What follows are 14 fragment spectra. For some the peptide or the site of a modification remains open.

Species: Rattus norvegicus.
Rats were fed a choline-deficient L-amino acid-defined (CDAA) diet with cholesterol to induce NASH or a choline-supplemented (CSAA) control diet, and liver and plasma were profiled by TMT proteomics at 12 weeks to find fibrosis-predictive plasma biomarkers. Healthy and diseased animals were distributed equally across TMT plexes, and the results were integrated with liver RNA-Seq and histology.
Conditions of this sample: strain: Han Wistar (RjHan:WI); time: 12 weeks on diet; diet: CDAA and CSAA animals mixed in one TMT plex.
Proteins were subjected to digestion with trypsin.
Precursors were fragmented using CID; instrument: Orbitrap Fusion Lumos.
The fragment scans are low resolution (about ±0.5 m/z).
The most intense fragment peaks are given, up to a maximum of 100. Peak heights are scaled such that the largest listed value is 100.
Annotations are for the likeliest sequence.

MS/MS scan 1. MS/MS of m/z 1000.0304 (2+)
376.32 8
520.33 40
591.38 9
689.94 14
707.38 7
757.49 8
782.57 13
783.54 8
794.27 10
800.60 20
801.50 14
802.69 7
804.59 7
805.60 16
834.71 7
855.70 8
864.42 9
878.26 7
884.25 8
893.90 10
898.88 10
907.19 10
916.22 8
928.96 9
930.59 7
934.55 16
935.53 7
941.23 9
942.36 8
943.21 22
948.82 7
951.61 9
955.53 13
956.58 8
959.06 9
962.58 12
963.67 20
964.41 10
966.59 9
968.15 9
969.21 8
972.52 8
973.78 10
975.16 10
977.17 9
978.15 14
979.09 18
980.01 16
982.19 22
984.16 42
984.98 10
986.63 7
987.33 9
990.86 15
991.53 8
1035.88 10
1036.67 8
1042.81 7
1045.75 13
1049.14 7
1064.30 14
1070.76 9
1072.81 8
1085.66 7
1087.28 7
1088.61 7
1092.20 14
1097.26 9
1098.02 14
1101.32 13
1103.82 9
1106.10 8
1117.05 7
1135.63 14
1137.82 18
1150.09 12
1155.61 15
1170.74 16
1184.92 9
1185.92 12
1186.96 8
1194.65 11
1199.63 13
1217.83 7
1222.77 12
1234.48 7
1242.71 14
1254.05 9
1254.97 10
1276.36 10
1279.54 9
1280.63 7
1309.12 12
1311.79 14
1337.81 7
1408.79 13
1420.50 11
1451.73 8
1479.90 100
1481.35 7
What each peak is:
ion	m/z
y4	520.33
y5 +A	591.38
y8 +SDA	864.42
y12	1194.65
b5	805.60
b7 +SA	963.67
b9 +TA	1135.63
b10 +S	1222.77
b11 +D	1337.81
b12 +A	1408.79
b13 +A	1479.90
Candidates, best first:
1) (tmt)-YTIVVSATASDAAPLQY (99%)

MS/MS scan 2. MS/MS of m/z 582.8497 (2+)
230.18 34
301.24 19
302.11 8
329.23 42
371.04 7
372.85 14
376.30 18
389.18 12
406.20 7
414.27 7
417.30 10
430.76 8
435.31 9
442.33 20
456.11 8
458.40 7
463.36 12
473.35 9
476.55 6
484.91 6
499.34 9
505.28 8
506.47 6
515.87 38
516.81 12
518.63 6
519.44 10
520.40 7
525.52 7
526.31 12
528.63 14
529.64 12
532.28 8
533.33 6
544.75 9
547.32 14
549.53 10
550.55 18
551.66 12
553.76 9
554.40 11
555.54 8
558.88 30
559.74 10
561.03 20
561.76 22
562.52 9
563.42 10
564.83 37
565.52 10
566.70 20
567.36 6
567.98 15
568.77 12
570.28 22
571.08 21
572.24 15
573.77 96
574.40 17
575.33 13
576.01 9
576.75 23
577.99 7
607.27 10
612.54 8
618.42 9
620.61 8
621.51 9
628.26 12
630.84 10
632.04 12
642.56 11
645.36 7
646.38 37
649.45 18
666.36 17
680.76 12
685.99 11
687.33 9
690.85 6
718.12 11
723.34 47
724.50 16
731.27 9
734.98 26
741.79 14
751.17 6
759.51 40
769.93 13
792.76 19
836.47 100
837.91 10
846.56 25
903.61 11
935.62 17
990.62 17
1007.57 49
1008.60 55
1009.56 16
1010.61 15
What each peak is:
ion	m/z
y4	406.20
y6 +FI	666.36
y7 +G	723.34
y8 +I	836.47
b1 +(tmt)-V	329.23
b2 +I	442.33
b3 +G	499.34
b4 +F	646.38
b5 +I	759.51
b6 +S	846.56
b7 +G	903.61
b8 +S	990.62
y4-NH3	389.18
a1	301.24
a2	414.27
parent-H2O 2+	573.77
y7 isotope	724.50
Candidates, best first:
1) (tmt)-VIGFISGSR (99%)
From protein: Uridine 5'-monophosphate synthase (Umps, A0ABK0M2N2)

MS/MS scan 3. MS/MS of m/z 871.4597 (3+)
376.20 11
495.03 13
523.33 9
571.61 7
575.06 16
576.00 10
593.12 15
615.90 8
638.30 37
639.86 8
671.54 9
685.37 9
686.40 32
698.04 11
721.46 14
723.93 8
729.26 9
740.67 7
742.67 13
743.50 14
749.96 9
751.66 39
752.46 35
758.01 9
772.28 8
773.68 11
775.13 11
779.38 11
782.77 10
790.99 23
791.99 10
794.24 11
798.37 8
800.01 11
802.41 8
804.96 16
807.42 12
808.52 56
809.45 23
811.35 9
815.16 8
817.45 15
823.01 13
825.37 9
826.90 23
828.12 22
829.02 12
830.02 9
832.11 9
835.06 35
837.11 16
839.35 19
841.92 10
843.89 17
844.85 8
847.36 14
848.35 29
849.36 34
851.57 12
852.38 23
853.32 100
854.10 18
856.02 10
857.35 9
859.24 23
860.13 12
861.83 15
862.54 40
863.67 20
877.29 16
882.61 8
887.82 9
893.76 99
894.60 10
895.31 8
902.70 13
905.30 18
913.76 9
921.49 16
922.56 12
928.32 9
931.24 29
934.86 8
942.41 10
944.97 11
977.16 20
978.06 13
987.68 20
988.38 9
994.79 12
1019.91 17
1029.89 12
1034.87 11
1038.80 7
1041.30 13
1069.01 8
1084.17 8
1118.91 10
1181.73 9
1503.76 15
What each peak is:
ion	m/z
y1 +K(tmt)	376.20
y2 +F	523.33
y3 +D	638.30
y4 +I	751.66
y5 +G	808.52
y6 +I	921.49
y10 2+	685.37
y13 2+ +NTT	843.89
b5	779.38
b14 2+	902.70
b15 2+ +G	931.24
b16 2+ +I	987.68
b18 2+ +DF	1118.91
b10-H2O 2+	686.40
b14-H2O 2+	893.76
y5 isotope	809.45
Candidates, best first:
1) (tmt)-FSEDAFNTTFISTIGIDFK(tmt) with an M+1 precursor (45%)
2) (tmt)-FSEDAFN(deam)TTFISTIGIDFK(tmt) (45%)
A deamidated peptide is hard to tell from a heavier isotope of the unmodified one.
From protein: Ras-related protein Rab-8B (Rab8b, P70550)

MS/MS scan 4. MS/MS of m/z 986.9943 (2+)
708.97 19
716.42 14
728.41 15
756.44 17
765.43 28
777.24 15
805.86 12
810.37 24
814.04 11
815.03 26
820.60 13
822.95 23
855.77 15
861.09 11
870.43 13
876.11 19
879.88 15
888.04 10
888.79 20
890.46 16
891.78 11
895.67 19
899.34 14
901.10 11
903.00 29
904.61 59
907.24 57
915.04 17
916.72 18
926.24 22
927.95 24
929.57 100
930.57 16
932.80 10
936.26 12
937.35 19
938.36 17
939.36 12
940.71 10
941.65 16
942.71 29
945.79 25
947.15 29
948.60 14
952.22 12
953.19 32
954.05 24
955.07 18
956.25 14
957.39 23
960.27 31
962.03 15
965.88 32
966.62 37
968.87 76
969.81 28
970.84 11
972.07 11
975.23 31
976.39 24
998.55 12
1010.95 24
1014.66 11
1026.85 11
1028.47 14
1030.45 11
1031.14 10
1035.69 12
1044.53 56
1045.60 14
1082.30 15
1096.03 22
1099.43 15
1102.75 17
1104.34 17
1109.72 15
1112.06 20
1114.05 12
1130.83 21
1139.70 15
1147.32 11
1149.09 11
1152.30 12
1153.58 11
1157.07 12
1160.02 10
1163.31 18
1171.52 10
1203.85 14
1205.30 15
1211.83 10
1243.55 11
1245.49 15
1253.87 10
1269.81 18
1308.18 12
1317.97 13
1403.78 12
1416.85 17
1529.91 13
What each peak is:
ion	m/z
y8	1044.53
y10 +SN	1245.49
b5	728.41
b7 +SN	929.57
b7 isotope	930.57
y8 isotope	1045.60
Candidates, best first:
1) (tmt)-ASLNLSNPQDFIDYF (80%)
2) none of these (20%)

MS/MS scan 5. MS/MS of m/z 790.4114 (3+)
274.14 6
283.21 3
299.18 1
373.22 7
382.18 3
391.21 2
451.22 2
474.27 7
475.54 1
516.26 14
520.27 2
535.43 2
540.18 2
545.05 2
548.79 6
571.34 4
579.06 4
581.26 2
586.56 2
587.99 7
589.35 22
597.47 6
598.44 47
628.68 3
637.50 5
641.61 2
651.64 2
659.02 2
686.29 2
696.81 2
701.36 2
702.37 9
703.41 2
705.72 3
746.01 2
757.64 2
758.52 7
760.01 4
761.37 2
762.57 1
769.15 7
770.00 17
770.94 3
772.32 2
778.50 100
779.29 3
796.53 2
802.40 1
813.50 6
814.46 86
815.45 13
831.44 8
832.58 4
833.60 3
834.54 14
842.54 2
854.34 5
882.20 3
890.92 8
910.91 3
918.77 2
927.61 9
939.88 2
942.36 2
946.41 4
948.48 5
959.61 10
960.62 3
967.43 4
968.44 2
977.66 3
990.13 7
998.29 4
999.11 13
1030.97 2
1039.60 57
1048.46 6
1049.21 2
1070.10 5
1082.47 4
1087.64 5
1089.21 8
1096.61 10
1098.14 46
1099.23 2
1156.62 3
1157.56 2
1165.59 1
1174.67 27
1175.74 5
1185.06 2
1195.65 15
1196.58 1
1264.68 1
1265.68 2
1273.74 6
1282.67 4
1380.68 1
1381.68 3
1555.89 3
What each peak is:
ion	m/z
y2 +VR	274.14
y3 +V	373.22
y4 +T	474.27
y5 +D	589.35
y6 +L	702.37
y7 +E	831.44
y8 +Q	959.61
y9 +Q	1087.64
y10 +S	1174.67
y10 2+	587.99
y11 +V	1273.74
y11 2+	637.50
y14 +PGQ	1555.89
y14 2+	778.50
y17 2+ +P(ox)GQ	927.61
b4	516.26
b7 +P(ox)GQ	814.46
b10 +PGQ	1096.61
b10 2+	548.79
b11 +V	1195.65
b11 2+	598.44
b12 +S	1282.67
b15 2+ +QQE	834.54
b17 2+ +LD	948.48
b18 2+ +T	999.11
b20 2+ +VV	1098.14
y5-H2O	571.34
y7-H2O	813.50
y10-H2O	1156.62
b7-H2O	796.53
b19-H2O 2+	1039.60
b20-H2O 2+	1089.21
y6 isotope	703.41
b7 isotope	815.45
y7 isotope	832.58
y8 isotope	960.62
y10 isotope	1175.74
b11 isotope	1196.58
Candidates, best first:
1) (tmt)-GAGTP(ox)GQPGQVSQQELDTVVR (75%)
2) none of these (25%)

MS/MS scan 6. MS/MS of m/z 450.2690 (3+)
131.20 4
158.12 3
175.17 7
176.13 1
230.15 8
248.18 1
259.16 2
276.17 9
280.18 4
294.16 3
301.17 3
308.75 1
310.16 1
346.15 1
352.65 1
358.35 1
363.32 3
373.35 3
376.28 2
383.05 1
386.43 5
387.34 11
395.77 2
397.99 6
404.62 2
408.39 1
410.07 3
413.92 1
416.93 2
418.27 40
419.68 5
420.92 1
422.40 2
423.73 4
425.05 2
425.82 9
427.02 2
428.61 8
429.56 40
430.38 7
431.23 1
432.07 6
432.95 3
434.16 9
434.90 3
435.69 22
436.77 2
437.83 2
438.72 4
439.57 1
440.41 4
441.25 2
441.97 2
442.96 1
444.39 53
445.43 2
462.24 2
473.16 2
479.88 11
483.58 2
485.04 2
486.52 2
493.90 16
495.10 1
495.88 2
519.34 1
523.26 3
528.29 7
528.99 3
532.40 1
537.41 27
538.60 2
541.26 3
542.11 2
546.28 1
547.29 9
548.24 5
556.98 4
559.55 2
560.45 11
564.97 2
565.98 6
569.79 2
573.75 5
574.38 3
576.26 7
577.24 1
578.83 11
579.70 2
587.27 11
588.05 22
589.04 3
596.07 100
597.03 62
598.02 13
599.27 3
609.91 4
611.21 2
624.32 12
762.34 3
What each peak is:
ion	m/z
y1 +R	175.17
y2 +T	276.17
y3 +S	363.32
y4 +V	462.24
y5 +N	576.26
y7 +GE	762.34
b1 +(tmt)-K(tmt)	587.27
b3 2+ +GE	387.34
b5 2+ +NV	493.90
b6 2+ +S	537.41
b7 2+ +T	588.05
b7-H2O 2+	578.83
b4-H2O 2+ or b4-NH3 2+	435.69
y5 isotope	577.24
Candidates, best first:
1) (tmt)-K(tmt)GENVSTR (99%)
From protein: Long-chain fatty acid transport protein 5 (Slc27a5, Q9ES38)

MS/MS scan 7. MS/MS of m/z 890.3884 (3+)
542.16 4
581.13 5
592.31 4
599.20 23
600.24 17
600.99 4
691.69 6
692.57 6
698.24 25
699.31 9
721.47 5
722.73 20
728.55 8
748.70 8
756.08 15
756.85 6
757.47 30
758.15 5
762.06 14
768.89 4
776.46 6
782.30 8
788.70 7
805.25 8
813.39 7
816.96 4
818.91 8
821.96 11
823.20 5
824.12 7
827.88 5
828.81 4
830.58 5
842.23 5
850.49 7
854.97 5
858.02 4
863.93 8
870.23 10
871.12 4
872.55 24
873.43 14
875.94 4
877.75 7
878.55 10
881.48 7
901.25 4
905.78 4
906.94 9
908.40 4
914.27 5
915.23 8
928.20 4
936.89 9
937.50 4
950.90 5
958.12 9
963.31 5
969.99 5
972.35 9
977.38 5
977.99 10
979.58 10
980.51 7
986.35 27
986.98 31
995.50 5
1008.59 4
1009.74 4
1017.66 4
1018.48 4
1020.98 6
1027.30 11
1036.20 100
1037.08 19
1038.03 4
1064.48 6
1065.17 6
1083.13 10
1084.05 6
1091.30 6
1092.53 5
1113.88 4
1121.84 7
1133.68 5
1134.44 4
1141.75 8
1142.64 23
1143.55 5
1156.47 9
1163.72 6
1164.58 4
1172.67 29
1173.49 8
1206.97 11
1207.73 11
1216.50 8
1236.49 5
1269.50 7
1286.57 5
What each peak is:
ion	m/z
y5	542.16
y6 +G	599.20
y7 +V	698.24
y10 +DDV	1027.30
y11 +E	1156.47
b3 +(tmt)-QAY	592.31
b4 +E	721.47
b5 +E	850.49
b6 +E	979.58
b7 +Y	1142.64
b9 +GS	1286.57
b11 2+ +NL	757.47
b12 2+ +E	821.96
b14 2+ +DD	936.89
b15 2+ +V	986.35
b16 2+ +V	1036.20
b19 2+ +GDT	1172.67
b20-H2O 2+	1206.97
y7 isotope	699.31
b6 isotope	980.51
b7 isotope	1143.55
Candidates, best first:
1) (tmt)-QAYEEEYGSNLEDDVVGDTSGY (90%)
From protein: Annexin A5 (Anxa5, P14668)

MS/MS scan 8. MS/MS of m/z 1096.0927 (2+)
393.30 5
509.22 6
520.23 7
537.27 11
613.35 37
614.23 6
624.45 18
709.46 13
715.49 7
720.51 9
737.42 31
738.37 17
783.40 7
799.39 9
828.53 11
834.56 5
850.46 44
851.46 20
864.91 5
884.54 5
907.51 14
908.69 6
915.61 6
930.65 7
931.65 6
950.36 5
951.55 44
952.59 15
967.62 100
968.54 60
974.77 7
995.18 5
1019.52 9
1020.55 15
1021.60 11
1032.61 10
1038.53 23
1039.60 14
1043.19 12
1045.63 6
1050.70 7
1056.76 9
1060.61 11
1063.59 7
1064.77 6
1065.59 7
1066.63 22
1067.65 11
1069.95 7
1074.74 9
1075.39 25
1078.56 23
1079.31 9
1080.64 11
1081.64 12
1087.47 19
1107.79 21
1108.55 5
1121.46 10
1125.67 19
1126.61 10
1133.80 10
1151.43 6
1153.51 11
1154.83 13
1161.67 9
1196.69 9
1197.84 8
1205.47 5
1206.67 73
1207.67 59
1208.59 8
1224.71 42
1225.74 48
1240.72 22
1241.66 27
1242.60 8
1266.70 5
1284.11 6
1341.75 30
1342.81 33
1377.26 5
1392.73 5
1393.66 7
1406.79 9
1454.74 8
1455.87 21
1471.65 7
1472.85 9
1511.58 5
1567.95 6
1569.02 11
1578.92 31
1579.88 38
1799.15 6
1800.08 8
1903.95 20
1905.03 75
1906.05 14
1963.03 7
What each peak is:
ion	m/z
y5	613.35
y7 +GE	799.39
y9 +PA	967.62
y10 +V	1066.63
y11 +S	1153.51
y12 +S	1240.72
y13 +T	1341.75
y14 +L	1454.74
y15 +L	1567.95
b1 +(tmt)-Y	393.30
b3 +GS	537.27
b4 +S	624.45
b5 +L	737.42
b6 +L	850.46
b7 +T	951.55
b8 +S	1038.53
b9 +S	1125.67
b10 +V	1224.71
b12 +PA	1392.73
b14 +GE	1578.92
b17 +PLD	1903.95
b8-H2O	1020.55
b10-H2O	1206.67
a3	509.22
a5	709.46
a10	1196.69
y5 isotope	614.23
b5 isotope	738.37
b6 isotope	851.46
b7 isotope	952.59
y9 isotope	968.54
b8-H2O isotope	1021.60
b8 isotope	1039.60
y10 isotope	1067.65
b9 isotope	1126.61
b10-H2O isotope	1207.67
Candidates, best first:
1) (tmt)-YGSSLLTSSVPAGEPLDIR (99%)

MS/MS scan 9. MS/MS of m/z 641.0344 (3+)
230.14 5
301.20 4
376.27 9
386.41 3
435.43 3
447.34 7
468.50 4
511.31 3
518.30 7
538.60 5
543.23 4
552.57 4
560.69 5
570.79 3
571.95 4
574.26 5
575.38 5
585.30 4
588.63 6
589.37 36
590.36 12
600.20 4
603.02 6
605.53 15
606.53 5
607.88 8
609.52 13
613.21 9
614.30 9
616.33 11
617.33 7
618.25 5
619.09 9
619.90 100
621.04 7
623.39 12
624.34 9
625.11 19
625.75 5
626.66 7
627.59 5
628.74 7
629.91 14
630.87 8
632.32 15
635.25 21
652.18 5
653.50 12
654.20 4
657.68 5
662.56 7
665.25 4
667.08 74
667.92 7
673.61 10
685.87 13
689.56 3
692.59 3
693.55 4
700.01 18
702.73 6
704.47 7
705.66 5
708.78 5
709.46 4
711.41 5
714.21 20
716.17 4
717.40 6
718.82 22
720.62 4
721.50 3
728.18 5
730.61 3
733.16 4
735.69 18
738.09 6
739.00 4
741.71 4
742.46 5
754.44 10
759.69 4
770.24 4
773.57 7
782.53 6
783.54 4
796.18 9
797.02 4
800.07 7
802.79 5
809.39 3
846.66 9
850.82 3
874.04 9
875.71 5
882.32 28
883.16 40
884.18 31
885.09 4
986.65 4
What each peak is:
ion	m/z
y1 +K(tmt)	376.27
y2 +A	447.34
y3 +A	518.30
y4 +A	589.37
y5 +D	704.47
y11 2+	653.50
y14 2+ +IGD	796.18
b4	616.33
b10 2+	609.52
b11 2+ +D	667.08
b5-H2O	754.44
parent-H2O 3+	635.25
y4 isotope	590.36
Candidates, best first:
1) (tmt)-TIGDRFGGALDAAAK(tmt) (99%)
From protein: ATP-citrate synthase (Acly, P16638)

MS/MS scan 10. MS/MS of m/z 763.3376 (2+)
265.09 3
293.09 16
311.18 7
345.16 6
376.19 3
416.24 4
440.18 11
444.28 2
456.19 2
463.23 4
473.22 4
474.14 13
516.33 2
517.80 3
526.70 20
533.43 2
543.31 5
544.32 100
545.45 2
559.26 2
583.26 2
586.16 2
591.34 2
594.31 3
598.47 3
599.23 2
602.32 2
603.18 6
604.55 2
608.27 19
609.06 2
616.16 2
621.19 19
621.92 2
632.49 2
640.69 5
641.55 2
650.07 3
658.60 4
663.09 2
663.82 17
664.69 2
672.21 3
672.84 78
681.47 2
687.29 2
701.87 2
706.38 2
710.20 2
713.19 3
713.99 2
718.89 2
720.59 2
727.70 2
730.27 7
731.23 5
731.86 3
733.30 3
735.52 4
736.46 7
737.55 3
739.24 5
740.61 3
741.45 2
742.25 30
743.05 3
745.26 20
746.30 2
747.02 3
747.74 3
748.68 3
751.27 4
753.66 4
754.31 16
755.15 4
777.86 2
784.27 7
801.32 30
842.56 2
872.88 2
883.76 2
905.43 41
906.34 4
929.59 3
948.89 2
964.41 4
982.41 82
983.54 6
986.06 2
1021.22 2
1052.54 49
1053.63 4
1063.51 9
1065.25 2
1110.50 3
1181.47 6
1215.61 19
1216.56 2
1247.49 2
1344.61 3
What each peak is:
ion	m/z
y2 +EY	311.18
y3 +Y	474.14
y4 +M(ox)	621.19
y5 +Y	784.27
y7 +PT	982.41
y9 +GA	1110.50
y10 +A	1181.47
b1 +(tmt)-D	345.16
b2 +A	416.24
b3 +G	473.22
b4 +A	544.32
b6 +PT	742.25
b7 +Y	905.43
b8 +M(ox)	1052.54
b9 +Y	1215.61
b10 +E	1344.61
y2-H2O	293.09
y4-H2O	603.18
y7-H2O	964.41
a4	516.33
parent-H2O 2+	754.31
b4 isotope	545.45
b7 isotope	906.34
y7 isotope	983.54
b8 isotope	1053.63
b9 isotope	1216.56
Candidates, best first:
1) (tmt)-DAGAPTYM(ox)YEY (99%)
From protein: Liver carboxylesterase 1F (Ces1f, Q64573)

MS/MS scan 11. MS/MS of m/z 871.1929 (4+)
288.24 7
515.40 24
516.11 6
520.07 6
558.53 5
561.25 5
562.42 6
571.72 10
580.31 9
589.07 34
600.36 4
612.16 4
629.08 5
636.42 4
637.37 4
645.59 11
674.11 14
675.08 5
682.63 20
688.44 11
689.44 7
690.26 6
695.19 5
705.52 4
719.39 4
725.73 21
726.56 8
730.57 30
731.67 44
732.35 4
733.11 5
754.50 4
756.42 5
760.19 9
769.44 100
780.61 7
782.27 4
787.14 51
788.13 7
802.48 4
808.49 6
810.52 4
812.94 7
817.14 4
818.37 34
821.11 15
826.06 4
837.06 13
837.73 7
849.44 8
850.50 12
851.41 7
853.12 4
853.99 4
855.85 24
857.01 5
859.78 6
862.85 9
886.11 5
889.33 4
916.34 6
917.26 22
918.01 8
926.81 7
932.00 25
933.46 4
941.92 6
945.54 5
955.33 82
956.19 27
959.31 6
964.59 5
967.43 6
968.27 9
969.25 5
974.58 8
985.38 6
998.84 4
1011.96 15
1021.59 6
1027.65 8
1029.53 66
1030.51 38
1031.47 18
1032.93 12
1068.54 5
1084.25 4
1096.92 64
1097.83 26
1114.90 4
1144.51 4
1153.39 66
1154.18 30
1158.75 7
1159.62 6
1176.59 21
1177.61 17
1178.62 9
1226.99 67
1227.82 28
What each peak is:
ion	m/z
y2 +LR	288.24
y5 +GTD	561.25
y8 +EGA	818.37
y10 +PN	1029.53
y10 2+	515.40
y11 +F	1176.59
y11 2+	589.07
y12 2+ +I	645.59
y18 2+	1011.96
b11 2+	837.06
b12 2+ +C(cam)	917.26
b15 2+ +TEE	1096.92
b16 2+ +I	1153.39
b17 2+ +F	1226.99
y10 isotope	1030.51
y11 isotope	1177.61
Candidates, best first:
1) (tmt)-DLLNK(tmt)VDSDTLC(cam)TEEIFPNEGAGTDLR with an M+1 precursor (95%)
From protein: NADH-ubiquinone oxidoreductase 75 kDa subunit, mitochondrial (Ndufs1, Q66HF1)

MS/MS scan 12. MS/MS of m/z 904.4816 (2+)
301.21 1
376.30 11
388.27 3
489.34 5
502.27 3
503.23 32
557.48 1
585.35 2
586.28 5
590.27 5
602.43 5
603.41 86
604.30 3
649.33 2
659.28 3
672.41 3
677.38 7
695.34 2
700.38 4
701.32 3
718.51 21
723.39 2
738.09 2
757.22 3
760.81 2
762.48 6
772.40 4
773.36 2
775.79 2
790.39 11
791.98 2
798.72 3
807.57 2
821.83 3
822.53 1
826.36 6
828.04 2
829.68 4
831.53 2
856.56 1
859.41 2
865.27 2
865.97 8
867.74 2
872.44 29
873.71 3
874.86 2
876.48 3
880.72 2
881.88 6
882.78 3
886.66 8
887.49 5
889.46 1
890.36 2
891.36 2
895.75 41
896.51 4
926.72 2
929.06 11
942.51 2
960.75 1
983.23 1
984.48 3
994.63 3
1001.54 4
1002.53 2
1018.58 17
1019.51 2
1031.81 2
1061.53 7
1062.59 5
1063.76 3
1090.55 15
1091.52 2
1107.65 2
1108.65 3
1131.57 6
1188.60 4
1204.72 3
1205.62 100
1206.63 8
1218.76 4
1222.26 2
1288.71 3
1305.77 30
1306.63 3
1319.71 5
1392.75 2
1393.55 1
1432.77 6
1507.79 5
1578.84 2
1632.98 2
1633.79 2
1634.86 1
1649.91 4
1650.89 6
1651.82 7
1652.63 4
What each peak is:
ion	m/z
y1 +K(tmt)	376.30
y2 +L	489.34
y3 +N	603.41
y4 +N(deam)	718.51
y6 +NW	1018.58
y7 +I	1131.57
y8 +S	1218.76
y9 +S	1305.77
y11 +SD	1507.79
b1 +(tmt)-A	301.21
b2 +S	388.27
b3 +D	503.23
b4 +S	590.27
b5 +S	677.38
b6 +I	790.39
b8 +NW	1090.55
b9 +N(deam)	1205.62
b10 +N	1319.71
b11 +L	1432.77
y3-H2O	585.35
y4-H2O	700.38
y6-NH3	1001.54
y9-NH3	1288.71
b5-H2O	659.28
b6-H2O	772.40
b9-NH3	1188.60
a5	649.33
a6	762.48
a7	876.48
y5-H2O or b7-H2O	886.66
parent-H2O 2+	895.75
y3 isotope	604.30
b6-H2O isotope	773.36
y6-NH3 isotope	1002.53
y6 isotope	1019.51
b8 isotope	1091.52
b9 isotope	1206.63
y9 isotope	1306.63
Candidates, best first:
1) (tmt)-ASDSSINWN(deam)NLK(tmt) (98%)

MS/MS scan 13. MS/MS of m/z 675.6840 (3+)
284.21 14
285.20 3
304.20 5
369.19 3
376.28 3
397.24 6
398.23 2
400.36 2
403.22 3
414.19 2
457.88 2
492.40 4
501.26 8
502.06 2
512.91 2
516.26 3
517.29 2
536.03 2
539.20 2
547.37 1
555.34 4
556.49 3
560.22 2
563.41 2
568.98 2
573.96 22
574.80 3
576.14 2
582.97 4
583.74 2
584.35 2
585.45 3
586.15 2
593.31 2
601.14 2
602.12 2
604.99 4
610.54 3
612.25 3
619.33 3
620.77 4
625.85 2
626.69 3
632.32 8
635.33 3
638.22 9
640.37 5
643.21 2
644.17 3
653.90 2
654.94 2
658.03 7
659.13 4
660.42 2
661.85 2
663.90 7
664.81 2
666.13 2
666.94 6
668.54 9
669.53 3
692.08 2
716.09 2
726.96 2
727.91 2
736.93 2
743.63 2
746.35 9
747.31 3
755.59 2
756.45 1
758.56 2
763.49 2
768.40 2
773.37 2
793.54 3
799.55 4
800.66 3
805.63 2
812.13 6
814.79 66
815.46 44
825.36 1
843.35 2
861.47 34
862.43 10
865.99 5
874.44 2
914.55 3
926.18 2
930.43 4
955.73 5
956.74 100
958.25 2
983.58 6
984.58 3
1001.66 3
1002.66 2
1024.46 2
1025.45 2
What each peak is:
ion	m/z
y2 +ER	304.20
y3 +V	403.22
y4 +L	516.26
y6 +N(deam)D	746.35
y8 +YD	1024.46
b4	668.54
b5 +M	799.55
b6 +D	914.55
b7 +S	1001.66
b8-H2O 2+	573.96
y7 or b13 2+	861.47
y4 isotope	517.29
b4 isotope	669.53
y6 isotope	747.31
b7 isotope	1002.66
y8 isotope	1025.45
Candidates, best first:
1) (tmt)-IIVIMDSYDN(deam)DLVER (65%)
2) none of these (35%)

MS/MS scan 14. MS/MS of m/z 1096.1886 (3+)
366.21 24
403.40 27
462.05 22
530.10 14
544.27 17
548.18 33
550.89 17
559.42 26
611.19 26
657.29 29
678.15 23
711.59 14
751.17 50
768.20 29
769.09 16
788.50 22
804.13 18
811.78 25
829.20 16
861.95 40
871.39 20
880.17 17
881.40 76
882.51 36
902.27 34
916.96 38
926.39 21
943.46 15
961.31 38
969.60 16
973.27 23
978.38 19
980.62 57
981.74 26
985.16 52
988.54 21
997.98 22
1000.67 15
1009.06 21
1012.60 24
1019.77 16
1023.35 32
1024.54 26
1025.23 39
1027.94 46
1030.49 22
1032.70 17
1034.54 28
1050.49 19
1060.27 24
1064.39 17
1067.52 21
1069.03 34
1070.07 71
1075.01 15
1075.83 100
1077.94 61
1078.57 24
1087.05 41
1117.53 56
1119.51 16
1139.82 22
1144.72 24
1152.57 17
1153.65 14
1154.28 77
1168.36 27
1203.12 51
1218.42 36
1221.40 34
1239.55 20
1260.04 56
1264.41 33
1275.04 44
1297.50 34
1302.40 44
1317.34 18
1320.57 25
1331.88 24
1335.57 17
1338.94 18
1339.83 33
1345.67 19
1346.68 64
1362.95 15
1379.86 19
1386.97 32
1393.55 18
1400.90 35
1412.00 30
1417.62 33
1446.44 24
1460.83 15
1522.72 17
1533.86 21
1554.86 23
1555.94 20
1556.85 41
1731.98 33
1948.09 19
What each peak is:
ion	m/z
y3 +VER	403.40
y6 +SYD	768.20
y7 +I	881.40
y8 +V	980.62
y9 +H	1117.53
y9 2+	559.42
y11 +DL	1345.67
y15	1731.98
y16 2+ +T	916.96
y17 +D	1948.09
y19 2+ +SV	1067.52
b3 +(tmt)-LSN	544.27
b5 +ED	788.50
b6 +N	902.27
b8 +SY	1152.57
b9 +S	1239.55
b12 +VDT	1554.86
b20 2+	1203.12
b21 2+ +I	1260.04
b10-H2O	1320.57
b15-H2O 2+	926.39
b19-H2O 2+	1144.72
y6 isotope	769.09
y7 isotope	882.51
y8 isotope	981.74
b12 isotope	1555.94
Candidates, best first:
1) (tmt)-LSNEDNSYSVDTSEVADLHVISYDVER with an M+1 precursor (99%)